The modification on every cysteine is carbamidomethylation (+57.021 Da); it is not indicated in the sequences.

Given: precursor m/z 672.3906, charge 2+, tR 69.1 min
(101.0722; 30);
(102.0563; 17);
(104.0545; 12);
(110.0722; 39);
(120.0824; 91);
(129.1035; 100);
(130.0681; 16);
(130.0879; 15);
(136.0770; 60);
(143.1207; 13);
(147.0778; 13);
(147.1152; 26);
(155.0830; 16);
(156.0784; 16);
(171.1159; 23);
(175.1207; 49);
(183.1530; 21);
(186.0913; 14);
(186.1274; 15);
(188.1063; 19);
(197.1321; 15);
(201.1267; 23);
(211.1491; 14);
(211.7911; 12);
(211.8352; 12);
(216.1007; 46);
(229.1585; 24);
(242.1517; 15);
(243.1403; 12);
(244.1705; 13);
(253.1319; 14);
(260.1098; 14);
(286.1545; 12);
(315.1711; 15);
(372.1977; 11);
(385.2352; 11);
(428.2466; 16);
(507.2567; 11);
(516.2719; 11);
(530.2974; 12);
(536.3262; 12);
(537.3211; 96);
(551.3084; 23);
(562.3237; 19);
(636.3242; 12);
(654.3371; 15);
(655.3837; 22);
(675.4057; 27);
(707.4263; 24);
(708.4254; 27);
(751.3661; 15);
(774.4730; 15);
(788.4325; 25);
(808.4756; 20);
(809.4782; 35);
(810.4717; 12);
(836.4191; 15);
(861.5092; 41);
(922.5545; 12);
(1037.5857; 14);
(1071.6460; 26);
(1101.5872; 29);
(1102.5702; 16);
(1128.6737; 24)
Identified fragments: {"147.1152": "y1+", "562.3237": "y5+", "675.4057": "y6+", "774.4730": "y7+", "861.5092": "y8+", "1071.6460": "y10+", "536.3262": "y10++", "1128.6737": "y11+", "216.1007": "b2+", "129.1035": "y1-H2O+", "130.0879": "y1-NH3+", "229.1585": "y2-NH3+", "188.1063": "a2+", "101.0722": "imm Q"}
Best candidate: NTGPLSVLTQSVK (99%)
Elemental formula: C58H102N16O20
Explained intensity: 28%
Cleavages seen: 7 of 12
From protein: Small nuclear ribonucleoprotein Sm D2 (SNRPD2, P62316)
Protein positions: 25-37
Species: Homo sapiens
Residues the ladder does not order: N1-T2, P4-L5, T9-V12

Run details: The specimen is from Homo sapiens. The sample: strain: HK-2; material: cells. Proteolysis: trypsin. These are HCD spectra acquired on Q Exactive.